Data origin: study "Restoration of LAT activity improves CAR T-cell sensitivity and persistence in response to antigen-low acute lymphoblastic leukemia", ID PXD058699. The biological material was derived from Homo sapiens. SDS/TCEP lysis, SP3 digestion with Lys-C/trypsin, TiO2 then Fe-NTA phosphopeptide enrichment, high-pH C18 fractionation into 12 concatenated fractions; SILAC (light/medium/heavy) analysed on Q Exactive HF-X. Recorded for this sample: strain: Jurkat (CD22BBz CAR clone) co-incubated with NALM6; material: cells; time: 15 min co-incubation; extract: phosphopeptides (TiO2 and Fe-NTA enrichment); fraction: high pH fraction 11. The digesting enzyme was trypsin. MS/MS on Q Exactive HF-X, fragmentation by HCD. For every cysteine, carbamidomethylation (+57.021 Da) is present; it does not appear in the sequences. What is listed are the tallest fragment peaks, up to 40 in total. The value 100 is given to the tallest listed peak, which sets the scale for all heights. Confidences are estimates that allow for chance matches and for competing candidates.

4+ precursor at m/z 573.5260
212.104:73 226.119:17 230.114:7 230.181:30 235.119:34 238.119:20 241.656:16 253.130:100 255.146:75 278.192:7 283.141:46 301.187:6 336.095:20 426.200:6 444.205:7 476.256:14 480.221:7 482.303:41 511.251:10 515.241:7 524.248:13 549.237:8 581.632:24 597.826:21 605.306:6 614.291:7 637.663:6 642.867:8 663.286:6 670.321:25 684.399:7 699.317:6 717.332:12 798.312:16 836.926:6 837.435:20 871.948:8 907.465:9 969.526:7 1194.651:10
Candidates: {"GPGAPAS[Phospho]PSASHPQGLDTTPK[Label:2H(4)]PH": "strong"}
PTMs: phosphorylation on S7 and a SILAC label on K21; Formula: C95H144[2H]4N29O35P; Calculated mass: 2290.0681 Da; Error: +2.9 ppm; Share of listed intensity explained: 76%; Cleavages seen: 9 of 22; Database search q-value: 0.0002; Protein match: Rho GTPase-activating protein 4 (ARHGAP4, P98171); Residues: 924-946; Order taken from the database: G1-G3, P5-A6, P8-H12, P13-Q14, G15-D17, P20-K21, P22-H23
Fragment matches:
b3 212.10
internal PQ 226.12
internal PK[Label:2H(4)] 230.18
y2-18 235.12
y4(2+) 241.66
y2 253.13
a4 255.15
b4 283.14
internal PAS[Phospho] 336.10
internal PSASH 480.22
y4 482.30
internal PQGLD 511.25
y11(2+) 597.83
y17(3+) 614.29
y19(3+) 670.32
y6 684.40
y16(2+) 837.44
y17-98(2+) 871.95
y18-98(2+) 907.47
y9 969.53
y11 1194.65